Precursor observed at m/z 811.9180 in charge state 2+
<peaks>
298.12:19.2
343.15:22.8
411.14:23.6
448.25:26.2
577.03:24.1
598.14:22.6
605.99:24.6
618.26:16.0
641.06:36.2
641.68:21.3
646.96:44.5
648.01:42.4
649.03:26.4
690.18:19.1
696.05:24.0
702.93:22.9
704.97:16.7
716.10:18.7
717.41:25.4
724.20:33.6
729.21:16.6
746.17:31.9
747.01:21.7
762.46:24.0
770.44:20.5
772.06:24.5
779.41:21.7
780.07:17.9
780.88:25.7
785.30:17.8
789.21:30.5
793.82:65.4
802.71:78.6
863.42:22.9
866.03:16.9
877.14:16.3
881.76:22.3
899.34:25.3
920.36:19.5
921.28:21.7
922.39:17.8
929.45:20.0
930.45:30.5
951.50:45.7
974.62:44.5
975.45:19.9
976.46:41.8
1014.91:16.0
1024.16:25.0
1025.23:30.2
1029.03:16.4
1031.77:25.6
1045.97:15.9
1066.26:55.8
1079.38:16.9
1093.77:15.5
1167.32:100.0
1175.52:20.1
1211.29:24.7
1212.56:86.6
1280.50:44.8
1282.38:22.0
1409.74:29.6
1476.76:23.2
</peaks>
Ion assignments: 343.15 [b(3)] | 448.25 [y(4)] | 577.03 [y(5)] | 641.06 [y(11)^2] | 724.20 [y(6)] | 762.46 [y(13)^2] | 802.71 [precursor-18^2] | 899.34 [b(8)] | 951.50 [y(8)] | 1066.26 [y(9)] | 1167.32 [y(10)] | 1175.52 [b(10)] | 1280.50 [y(11)] | 1409.74 [y(12)] | 1476.76 [b(13)]
Suggested sequence: VNELTDNLFETISK
How sure: firm, 99%
Precursor mass error: +0.9 ppm
Share of listed intensity explained: 32%
Cleavages seen: 10 of 13
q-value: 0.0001
Precursor neutral mass: 1621.821 Da
Order taken from the database: N7-L8, T11-S13

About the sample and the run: Proteins were cut into peptides with trypsin. Spectra from Orbitrap Fusion Lumos, fragmentation method CID. Fragment m/z values are accurate only to about 0.5.